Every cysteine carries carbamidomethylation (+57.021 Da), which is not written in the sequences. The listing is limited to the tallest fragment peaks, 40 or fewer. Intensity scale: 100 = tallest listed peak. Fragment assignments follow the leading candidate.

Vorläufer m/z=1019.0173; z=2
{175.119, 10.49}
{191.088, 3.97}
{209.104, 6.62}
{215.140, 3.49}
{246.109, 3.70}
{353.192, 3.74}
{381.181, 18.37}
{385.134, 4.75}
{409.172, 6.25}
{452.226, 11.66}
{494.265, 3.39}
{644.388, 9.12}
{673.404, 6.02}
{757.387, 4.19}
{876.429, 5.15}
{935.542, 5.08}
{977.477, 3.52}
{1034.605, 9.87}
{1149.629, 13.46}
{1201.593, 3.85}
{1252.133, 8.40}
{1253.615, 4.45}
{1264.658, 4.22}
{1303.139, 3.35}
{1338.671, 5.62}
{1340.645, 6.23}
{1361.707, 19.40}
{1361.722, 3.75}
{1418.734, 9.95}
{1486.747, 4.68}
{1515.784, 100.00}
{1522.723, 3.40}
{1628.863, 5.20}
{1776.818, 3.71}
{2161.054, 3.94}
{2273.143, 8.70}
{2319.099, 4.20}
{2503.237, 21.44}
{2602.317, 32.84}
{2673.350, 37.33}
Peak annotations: y1 at 175.119, y6 at 673.404, y8 at 935.542, y9 at 1034.605, y10 at 1149.629, y11 at 1264.658, y12 at 1361.707, y13 at 1418.734, y14 at 1515.784, y15 at 1628.863, b3 at 246.109, b4 at 409.172, a4 at 381.181, int GPN(deam)D at 385.134
Suggested sequence: TSGYLPGPN(deam)DVYVSLAQVR
Probability: 0.99
Runners-up: none
Molecular formula: C91H141N23O30
Precursor mass error: -0.7 ppm
Backbone bonds with an ion: 11 of 18
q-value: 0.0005
Protein match: Transcription termination factor Rho (rho, A0ABY3YY75)
Residues: 321-339
Species: Streptomyces rimosus

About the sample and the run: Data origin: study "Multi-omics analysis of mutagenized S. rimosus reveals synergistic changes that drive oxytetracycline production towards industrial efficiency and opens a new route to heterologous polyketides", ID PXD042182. Derived from Streptomyces rimosus subsp. rimosus. Sample conditions: material: cells. enzyme=trypsin. What were the spectra measured on? Q Exactive HF. Processing: isotope clusters collapsed and converted to charge 1; other peaks left as measured.